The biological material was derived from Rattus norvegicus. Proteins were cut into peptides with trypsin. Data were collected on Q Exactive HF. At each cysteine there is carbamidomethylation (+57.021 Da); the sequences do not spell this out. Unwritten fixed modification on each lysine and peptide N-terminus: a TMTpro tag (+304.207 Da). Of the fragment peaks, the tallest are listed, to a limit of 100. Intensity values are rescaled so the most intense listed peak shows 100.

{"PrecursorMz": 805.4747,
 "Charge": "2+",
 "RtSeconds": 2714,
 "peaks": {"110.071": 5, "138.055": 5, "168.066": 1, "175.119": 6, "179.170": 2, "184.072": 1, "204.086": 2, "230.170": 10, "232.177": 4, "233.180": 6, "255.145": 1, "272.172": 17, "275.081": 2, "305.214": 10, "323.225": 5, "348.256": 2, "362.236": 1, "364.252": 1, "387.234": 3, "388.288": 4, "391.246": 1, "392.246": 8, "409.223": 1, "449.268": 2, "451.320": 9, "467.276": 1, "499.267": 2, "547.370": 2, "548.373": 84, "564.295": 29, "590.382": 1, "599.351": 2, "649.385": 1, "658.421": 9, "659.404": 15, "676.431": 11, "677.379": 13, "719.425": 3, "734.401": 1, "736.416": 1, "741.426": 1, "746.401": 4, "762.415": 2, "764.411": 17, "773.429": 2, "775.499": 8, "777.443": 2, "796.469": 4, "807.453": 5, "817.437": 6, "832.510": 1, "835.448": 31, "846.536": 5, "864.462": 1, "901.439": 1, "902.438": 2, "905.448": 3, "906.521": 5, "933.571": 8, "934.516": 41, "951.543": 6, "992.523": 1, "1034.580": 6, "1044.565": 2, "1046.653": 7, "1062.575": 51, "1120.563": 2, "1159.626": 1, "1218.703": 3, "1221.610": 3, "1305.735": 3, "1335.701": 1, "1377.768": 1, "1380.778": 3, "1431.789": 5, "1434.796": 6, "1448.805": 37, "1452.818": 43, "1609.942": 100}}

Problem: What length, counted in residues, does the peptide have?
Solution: It contains 10 residues.

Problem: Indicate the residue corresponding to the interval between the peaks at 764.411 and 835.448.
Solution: Peak-to-peak difference 71.037; matches alanine (A), residue mass 71.037.

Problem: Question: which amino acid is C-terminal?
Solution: Lysine (K).

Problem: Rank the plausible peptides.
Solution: SGDISAVQPK
Estimated confidence: 99%
Runners-up: none close

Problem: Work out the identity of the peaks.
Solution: intact tag 305.21, a1 364.25, b1 392.25, b2 449.27, y1 451.32, y2 548.37, b3 564.30, a4 649.39, y3-H2O 658.42, y3-NH3 659.40, y3 676.43, b4 677.38, a5 736.42, b5-H2O 746.40, b5 764.41, y4 775.50, precursor-H2O++ 796.47, a6 807.45, b6-H2O 817.44, b6 835.45, y5 846.54, a7 906.52, y6 933.57, b7 934.52, a8 1034.58, b8-H2O 1044.57, y7 1046.65, b8 1062.58, b9 1159.63, y9 1218.70, precursor 1609.94